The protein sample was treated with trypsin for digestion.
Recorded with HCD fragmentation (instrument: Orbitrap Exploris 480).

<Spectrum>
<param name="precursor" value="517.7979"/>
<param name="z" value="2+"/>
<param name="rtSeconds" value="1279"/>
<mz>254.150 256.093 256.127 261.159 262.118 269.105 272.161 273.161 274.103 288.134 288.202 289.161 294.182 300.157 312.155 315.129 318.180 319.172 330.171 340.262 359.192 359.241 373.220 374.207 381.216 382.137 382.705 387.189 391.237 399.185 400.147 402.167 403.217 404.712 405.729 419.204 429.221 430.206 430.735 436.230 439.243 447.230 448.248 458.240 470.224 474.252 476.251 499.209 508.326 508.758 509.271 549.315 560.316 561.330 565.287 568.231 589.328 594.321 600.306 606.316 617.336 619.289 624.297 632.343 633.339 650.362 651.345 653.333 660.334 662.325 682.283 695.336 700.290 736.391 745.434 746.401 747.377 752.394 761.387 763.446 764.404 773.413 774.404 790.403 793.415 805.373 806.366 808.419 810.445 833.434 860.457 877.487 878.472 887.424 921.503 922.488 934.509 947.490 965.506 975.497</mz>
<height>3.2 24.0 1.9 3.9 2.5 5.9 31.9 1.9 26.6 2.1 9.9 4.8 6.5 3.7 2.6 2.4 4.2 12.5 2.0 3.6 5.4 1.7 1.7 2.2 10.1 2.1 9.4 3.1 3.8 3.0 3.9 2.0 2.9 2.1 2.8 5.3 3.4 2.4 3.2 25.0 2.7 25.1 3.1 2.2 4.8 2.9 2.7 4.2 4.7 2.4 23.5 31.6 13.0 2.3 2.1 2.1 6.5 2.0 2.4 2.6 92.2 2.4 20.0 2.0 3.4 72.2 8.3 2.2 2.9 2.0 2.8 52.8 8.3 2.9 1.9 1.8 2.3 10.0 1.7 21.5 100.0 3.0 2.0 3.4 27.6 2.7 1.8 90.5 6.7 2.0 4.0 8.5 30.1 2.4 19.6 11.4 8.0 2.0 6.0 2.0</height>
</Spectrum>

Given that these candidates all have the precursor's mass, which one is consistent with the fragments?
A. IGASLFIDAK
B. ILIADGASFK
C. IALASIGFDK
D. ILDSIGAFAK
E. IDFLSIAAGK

ILIADGASFK (B). Match counts for b and y ions: 2 for A, 9 for B, 1 for C, 3 for D and 1 for E.

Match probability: 0.99
Peak labels:
294.182  y2
300.157  int(IAD)
315.129  int(ADGA)
340.262  b3
381.216  y3
404.712  y8²⁺
509.271  y5
624.297  y6
695.336  y7
790.403  y8-H2O
808.419  y8
921.503  y9
Apparently also in the isolation window: TGLFGIQGSR (2+, m/z 518.28): b3 272.161, y3 319.172, y4 447.230, b5 476.251, y5 560.316, y6 617.336, y7 764.404, y8 877.487, y9 934.509